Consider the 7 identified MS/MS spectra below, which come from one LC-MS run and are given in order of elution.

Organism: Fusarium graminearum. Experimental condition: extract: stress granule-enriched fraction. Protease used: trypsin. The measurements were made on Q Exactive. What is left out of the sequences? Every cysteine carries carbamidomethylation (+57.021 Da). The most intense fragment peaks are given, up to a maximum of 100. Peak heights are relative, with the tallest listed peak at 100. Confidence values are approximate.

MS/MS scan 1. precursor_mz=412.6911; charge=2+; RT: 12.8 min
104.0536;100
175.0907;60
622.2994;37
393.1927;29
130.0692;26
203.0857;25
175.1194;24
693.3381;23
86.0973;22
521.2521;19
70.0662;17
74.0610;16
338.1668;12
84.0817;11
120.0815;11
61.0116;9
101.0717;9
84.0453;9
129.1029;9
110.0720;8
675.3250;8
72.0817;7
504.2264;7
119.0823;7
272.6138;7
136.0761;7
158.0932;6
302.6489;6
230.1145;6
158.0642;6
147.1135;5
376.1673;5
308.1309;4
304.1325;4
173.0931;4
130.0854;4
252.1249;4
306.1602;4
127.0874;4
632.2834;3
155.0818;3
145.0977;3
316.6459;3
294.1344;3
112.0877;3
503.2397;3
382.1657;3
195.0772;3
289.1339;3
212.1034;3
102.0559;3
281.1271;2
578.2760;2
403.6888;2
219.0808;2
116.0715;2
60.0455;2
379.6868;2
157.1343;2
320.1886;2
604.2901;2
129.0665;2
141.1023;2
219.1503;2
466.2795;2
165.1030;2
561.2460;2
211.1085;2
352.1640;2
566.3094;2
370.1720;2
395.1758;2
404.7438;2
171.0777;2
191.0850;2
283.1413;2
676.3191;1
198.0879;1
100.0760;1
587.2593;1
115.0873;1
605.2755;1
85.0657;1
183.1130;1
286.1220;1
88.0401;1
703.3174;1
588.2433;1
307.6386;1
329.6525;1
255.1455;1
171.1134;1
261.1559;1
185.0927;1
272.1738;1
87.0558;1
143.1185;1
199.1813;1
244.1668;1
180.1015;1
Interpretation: MATQSMR (99%)
Annotation:
- 175.1194: y1
- 306.1602: y2
- 393.1927: y3
- 521.2521: y4
- 622.2994: y5
- 693.3381: y6
- 203.0857: b2
- 304.1325: b3
- 158.0932: y1-NH3
- 289.1339: y2-NH3
- 376.1673: y3-NH3
- 503.2397: y4-H2O
- 504.2264: y4-NH3
- 252.1249: y4-H2O++
- 604.2901: y5-H2O
- 605.2755: y5-NH3
- 302.6489: y5-H2O++
- 675.3250: y6-H2O
- 338.1668: y6-H2O++
- 286.1220: b3-H2O
- 175.0907: a2
- 403.6888: parent-H2O++
- 145.0977: int AT-CO
- 155.0818: int AT-H2O
- 173.0931: int AT
- 191.0850: int SM-CO
- 212.1034: int TQ-H2O
- 219.0808: int SM
- 230.1145: int TQ
- 60.0455: imm. S
- 74.0610: imm. T
- 84.0453: imm. Q-NH3
- 101.0717: imm. Q
- 104.0536: imm. M
- 112.0877: imm. R-NH3

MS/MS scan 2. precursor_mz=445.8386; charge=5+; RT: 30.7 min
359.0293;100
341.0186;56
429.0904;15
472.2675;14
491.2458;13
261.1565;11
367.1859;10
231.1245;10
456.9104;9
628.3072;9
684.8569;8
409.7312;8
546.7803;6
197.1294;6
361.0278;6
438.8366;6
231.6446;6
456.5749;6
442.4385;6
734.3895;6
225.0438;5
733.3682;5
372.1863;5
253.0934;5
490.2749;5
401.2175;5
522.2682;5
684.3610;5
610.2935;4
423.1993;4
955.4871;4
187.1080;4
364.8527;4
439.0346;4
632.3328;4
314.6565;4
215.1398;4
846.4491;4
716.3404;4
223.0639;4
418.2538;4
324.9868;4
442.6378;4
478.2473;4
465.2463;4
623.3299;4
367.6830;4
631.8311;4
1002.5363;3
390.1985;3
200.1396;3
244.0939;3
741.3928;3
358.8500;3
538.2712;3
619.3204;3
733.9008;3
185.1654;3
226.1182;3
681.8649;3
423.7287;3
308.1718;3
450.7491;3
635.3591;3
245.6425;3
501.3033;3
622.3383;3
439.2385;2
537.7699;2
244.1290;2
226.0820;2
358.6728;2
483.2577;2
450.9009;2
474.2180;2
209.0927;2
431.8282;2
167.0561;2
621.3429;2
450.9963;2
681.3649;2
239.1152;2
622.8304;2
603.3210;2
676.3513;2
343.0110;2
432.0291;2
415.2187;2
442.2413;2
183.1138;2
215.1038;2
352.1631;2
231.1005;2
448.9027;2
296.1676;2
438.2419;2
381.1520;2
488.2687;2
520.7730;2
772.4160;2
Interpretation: ELKHENIVGLHDVIHTENK (99%)
Annotation:
- 261.1565: y2
- 390.1985: y3
- 491.2458: y4
- 628.3072: y5
- 314.6565: y5++
- 741.3928: y6
- 955.4871: y8
- 478.2473: y8++
- 546.7803: y9++
- 364.8527: y9+++
- 603.3210: y10++
- 631.8311: y11++
- 681.3649: y12++
- 244.1290: y2-NH3
- 372.1863: y3-H2O
- 474.2180: y4-NH3
- 610.2935: y5-H2O
- 537.7699: y9-H2O++
- 622.8304: y11-H2O++
- 490.2749: b4-H2O
- 245.6425: b4-H2O++
- 619.3204: b5-H2O
- 733.3682: b6-H2O
- 367.1859: b6-H2O++
- 367.6830: b6-NH3++
- 846.4491: b7-H2O
- 423.7287: b7-H2O++
- 1002.5363: b9-H2O
- 684.3610: b12-H2O++
- 684.8569: b12-NH3++
- 733.9008: b13-H2O++
- 734.3895: b13-NH3++
- 215.1398: a2
- 442.2413: parent-H2O^5
- 442.4385: parent-NH3^5
- 308.1718: int GLH
- 352.1631: int HDV
- 381.1520: int HEN
- 423.1993: int GLHD
- 465.2463: int LHDV
- 442.6378: parent-NH3^5 isotope
- 538.2712: y9-H2O++ isotope
- 632.3328: y11++ isotope
- 681.8649: y12++ isotope

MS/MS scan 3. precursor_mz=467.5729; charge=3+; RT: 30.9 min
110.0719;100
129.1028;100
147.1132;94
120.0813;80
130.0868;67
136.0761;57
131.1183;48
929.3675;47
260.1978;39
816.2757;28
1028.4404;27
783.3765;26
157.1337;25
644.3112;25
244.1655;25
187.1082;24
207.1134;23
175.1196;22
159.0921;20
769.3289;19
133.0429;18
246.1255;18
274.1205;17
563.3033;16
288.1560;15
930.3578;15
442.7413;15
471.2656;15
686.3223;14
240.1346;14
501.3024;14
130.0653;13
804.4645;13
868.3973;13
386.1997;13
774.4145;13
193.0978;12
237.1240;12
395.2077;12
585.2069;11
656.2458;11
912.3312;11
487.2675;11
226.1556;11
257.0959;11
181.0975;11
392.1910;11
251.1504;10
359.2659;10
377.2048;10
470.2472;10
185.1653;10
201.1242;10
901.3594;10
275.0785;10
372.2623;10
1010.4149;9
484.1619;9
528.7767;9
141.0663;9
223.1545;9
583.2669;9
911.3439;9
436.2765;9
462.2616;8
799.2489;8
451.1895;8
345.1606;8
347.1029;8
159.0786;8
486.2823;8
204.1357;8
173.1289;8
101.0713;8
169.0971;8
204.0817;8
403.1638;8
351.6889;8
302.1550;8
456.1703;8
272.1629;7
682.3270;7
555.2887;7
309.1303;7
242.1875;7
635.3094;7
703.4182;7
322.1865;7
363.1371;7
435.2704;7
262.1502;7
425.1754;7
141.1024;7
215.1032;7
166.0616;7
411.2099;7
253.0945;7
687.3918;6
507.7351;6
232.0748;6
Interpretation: LCADHTCALVIK (99%)
Annotation:
- 147.1132: y1
- 260.1978: y2
- 359.2659: y3
- 703.4182: y6
- 804.4645: y7
- 471.2656: y8++
- 528.7767: y9++
- 644.3112: y11++
- 274.1205: b2
- 345.1606: b3
- 929.3675: b8
- 129.1028: y1-H2O
- 130.0868: y1-NH3
- 242.1875: y2-H2O
- 462.2616: y8-H2O++
- 555.2887: y10-H2O++
- 635.3094: y11-H2O++
- 911.3439: b8-H2O
- 246.1255: a2
- 347.1029: int CAD
- 425.1754: int ADHT
- 484.1619: int CADH
- 110.0719: imm. H
- 133.0429: imm. C(cam)
Probable co-eluting peptide: NGHFGTNQSFSWEKPK/4 at m/z 466.72, with y2 244.1655, b3 309.1303, y3 372.2623, y4 501.3024, y6 774.4145

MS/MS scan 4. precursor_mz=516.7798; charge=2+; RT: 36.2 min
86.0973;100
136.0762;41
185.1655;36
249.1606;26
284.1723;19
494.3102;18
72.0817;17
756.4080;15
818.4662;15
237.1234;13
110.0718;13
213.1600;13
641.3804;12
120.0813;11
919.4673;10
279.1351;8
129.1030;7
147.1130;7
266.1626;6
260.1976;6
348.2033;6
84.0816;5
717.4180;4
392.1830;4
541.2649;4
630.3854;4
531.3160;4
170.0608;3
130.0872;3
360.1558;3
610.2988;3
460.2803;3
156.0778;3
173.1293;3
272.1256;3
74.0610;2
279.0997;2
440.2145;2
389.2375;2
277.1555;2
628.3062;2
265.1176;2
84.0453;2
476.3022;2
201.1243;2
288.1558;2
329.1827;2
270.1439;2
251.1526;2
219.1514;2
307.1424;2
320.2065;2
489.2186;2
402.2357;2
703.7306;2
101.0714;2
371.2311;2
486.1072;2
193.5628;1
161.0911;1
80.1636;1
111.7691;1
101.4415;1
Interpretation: IYDFPLHK (99%)
Annotation:
- 147.1130: y1
- 284.1723: y2
- 494.3102: y4
- 641.3804: y5
- 756.4080: y6
- 919.4673: y7
- 277.1555: b2
- 392.1830: b3
- 129.1030: y1-H2O
- 130.0872: y1-NH3
- 266.1626: y2-H2O
- 476.3022: y4-H2O
- 249.1606: a2
- 251.1526: int LH
- 279.0997: int YD
- 348.2033: int PLH
- 360.1558: int DFP
- 84.0816: imm. K-NH3
- 86.0973: imm. L/I
- 110.0718: imm. H
- 120.0813: imm. F
- 136.0762: imm. Y

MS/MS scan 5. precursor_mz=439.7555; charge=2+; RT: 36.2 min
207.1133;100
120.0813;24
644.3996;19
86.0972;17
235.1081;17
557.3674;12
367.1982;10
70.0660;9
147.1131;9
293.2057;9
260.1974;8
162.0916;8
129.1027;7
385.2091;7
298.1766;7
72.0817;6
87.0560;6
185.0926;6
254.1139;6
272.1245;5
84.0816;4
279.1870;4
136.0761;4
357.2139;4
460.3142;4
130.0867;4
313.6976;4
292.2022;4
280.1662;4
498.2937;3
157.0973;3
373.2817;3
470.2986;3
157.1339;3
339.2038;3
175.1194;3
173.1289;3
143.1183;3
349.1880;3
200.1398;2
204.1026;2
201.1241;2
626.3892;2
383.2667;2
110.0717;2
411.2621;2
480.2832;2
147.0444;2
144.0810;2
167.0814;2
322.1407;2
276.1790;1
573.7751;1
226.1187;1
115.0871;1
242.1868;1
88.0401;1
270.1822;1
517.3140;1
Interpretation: SFSPSIIK (90%)
Annotation:
- 147.1131: y1
- 260.1974: y2
- 373.2817: y3
- 460.3142: y4
- 557.3674: y5
- 279.1870: y5++
- 644.3996: y6
- 235.1081: b2
- 322.1407: b3
- 129.1027: y1-H2O
- 130.0867: y1-NH3
- 242.1868: y2-H2O
- 270.1822: y5-H2O++
- 626.3892: y6-H2O
- 313.6976: y6-H2O++
- 207.1133: a2
- 157.0973: int SP-CO
- 167.0814: int SP-H2O
- 173.1289: int SI-CO
- 185.0926: int SP
- 201.1241: int SI
- 254.1139: int SPS-H2O
- 272.1245: int SPS
- 280.1662: int PSI-H2O
- 298.1766: int PSI
- 385.2091: int SPSI
- 411.2621: int PSII
- 70.0660: imm. P
- 84.0816: imm. K-NH3
- 86.0972: imm. L/I
- 120.0813: imm. F

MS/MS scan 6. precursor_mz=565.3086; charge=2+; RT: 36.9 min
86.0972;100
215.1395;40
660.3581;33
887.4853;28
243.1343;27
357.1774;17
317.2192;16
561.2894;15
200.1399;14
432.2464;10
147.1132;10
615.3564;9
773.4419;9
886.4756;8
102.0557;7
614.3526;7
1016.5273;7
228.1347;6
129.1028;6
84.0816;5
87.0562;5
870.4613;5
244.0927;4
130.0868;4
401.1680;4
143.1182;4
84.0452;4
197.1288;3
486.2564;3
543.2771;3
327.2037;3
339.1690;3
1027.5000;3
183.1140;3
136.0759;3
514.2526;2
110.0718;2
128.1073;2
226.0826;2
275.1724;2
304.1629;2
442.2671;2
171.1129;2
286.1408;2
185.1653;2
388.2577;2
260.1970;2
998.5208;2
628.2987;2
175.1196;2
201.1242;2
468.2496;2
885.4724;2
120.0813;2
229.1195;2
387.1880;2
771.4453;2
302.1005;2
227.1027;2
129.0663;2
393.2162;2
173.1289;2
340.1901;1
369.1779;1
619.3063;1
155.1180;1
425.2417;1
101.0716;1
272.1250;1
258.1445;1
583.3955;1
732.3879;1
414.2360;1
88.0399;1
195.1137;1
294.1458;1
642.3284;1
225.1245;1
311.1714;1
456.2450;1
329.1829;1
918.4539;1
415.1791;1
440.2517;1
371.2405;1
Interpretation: LENIVEDGIK (99%)
Annotation:
- 147.1132: y1
- 260.1970: y2
- 317.2192: y3
- 432.2464: y4
- 561.2894: y5
- 660.3581: y6
- 773.4419: y7
- 887.4853: y8
- 1016.5273: y9
- 243.1343: b2
- 357.1774: b3
- 129.1028: y1-H2O
- 130.0868: y1-NH3
- 414.2360: y4-H2O
- 543.2771: y5-H2O
- 870.4613: y8-NH3
- 998.5208: y9-H2O
- 225.1245: b2-H2O
- 339.1690: b3-H2O
- 215.1395: a2
- 329.1829: a3
- 143.1182: int GI-CO
- 171.1129: int GI
- 200.1399: int NI-CO
- 201.1242: int VE-CO
- 226.0826: int EN-H2O
- 228.1347: int NI
- 229.1195: int VE
- 244.0927: int EN
- 286.1408: int DGI
- 302.1005: int EDG
- 327.2037: int NIV
- 401.1680: int VEDG
- 456.2450: int ENIV
- 84.0452: imm. E-H2O
- 84.0816: imm. K-NH3
- 86.0972: imm. L/I
- 87.0562: imm. N
- 88.0399: imm. D
- 102.0557: imm. E

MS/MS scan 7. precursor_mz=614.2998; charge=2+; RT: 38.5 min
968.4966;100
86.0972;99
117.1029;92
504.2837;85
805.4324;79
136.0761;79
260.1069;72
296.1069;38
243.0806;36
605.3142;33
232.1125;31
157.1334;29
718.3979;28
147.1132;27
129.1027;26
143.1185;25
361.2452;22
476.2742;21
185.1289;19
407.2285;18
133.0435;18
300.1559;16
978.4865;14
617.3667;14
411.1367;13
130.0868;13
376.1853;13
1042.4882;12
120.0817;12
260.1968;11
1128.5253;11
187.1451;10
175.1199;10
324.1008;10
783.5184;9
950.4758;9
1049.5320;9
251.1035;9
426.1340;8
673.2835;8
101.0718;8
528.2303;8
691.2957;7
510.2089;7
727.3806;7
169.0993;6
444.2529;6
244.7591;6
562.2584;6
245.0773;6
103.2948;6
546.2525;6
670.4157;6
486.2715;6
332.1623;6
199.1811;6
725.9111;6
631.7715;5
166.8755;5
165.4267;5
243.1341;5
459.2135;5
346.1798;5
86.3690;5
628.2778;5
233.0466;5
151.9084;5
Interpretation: VCYSIEDTLK (99%)
Annotation:
- 147.1132: y1
- 260.1968: y2
- 361.2452: y3
- 476.2742: y4
- 605.3142: y5
- 718.3979: y6
- 805.4324: y7
- 968.4966: y8
- 1128.5253: y9
- 260.1069: b2
- 129.1027: y1-H2O
- 130.0868: y1-NH3
- 232.1125: a2
- 243.1341: int IE
- 245.0773: int ED
- 251.1035: int YS
- 296.1069: int CY-CO
- 324.1008: int CY
- 411.1367: int CYS
- 86.0972: imm. L/I
- 133.0435: imm. C(cam)
- 136.0761: imm. Y
Probable co-eluting peptide: LADYM(ox)LPPYK/2 at m/z 613.81, with b2 185.1289, b3 300.1559, y3 407.2285, y4 504.2837, y5 617.3667, y8 1042.4882